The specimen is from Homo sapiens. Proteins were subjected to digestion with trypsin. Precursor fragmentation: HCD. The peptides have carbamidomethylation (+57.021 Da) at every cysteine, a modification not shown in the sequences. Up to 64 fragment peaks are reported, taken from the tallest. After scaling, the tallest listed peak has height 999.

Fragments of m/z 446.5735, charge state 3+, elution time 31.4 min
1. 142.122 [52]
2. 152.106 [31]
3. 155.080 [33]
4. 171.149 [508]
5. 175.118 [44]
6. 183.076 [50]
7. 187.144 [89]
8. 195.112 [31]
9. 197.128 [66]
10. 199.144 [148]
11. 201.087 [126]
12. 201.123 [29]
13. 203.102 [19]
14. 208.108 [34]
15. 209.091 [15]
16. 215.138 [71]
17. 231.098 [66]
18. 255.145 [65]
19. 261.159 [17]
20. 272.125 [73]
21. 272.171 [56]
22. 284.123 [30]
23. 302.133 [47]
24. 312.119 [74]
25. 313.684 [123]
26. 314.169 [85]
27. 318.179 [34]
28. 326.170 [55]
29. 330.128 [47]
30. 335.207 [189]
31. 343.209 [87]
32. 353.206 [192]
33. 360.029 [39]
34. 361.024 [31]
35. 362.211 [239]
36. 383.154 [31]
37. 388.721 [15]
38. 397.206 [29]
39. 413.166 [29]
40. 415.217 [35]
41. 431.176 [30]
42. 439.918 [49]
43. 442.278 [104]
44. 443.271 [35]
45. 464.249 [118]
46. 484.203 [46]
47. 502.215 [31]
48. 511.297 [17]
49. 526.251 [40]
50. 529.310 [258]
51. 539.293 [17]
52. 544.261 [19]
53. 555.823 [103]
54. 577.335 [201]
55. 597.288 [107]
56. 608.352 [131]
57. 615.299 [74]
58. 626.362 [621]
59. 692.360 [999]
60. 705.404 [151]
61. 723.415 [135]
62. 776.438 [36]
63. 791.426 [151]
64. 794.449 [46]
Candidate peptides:
#1 LTEAEAPPSVAPR (confidence 0.99)
Elemental formula: C58H96N16O20
Calculated mass: 1336.6987 Da
Error: -0.0 ppm
Explained intensity: 53%
Cleavages seen: 10 of 12
Neutral mass: 1336.699 Da
Stretches of unproven order: L1-T2, E3-A4
Fragment annotation: 626.362 y6; 529.310 y5; 362.211 y7²⁺; 353.206 y7-H2O²⁺; 705.404 y7-H2O; 723.415 y7; 608.352 y6-H2O; 201.087 EA internal; 313.684 y6²⁺; 597.288 b6-H2O; 442.278 y4; 187.144 a2; 343.209 y3; 615.299 b6; 312.119 EAE-H2O internal; 272.125 AEA internal; 215.138 b2; 231.098 TE internal; 197.128 b2-H2O; 255.145 y2-NH3; 272.171 y2; 326.170 b3-H2O; 183.076 EA-H2O internal; 302.133 TEA internal; 330.128 EAE internal; 794.449 y8; 175.118 y1; 526.251 b5-H2O; 776.438 y8-H2O; 415.217 b4; 195.112 PP internal; 284.123 TEA-H2O internal; 431.176 TEAE internal; 397.206 b4-H2O; 544.261 b5; 203.102 TE-CO internal; 511.297 y5-H2O; 388.721 y8-H2O²⁺